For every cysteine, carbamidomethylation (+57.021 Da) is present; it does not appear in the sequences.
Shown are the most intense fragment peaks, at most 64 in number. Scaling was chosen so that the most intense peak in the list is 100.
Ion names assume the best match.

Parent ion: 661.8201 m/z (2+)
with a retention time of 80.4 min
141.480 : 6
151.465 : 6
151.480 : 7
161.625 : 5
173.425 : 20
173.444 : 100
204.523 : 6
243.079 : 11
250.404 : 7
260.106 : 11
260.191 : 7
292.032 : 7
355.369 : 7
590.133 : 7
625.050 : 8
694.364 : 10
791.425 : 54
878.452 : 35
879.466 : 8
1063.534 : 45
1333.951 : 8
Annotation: 694.364 (y5) | 791.425 (y6) | 878.452 (y7) | 1063.534 (y9) | 260.106 (b2)
Proposed peptides: {"VCGQSPPFQFR": "90%"}
Elemental formula: C59H87N17O16S
Error: +1.4 ppm
Matched intensity: 41%
Taxon: Mus musculus
Measured neutral mass: 1321.626 Da
Residues the ladder does not order: V1-C2, G3-Q4, P7-R11

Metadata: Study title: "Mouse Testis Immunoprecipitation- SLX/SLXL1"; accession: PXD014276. The sample was sourced from Mus musculus. Recorded for this sample: material: testis lysate; treatment: SLX/SLXL1 antibody immunoprecipitation. enzyme=trypsin. Fragmentation: HCD.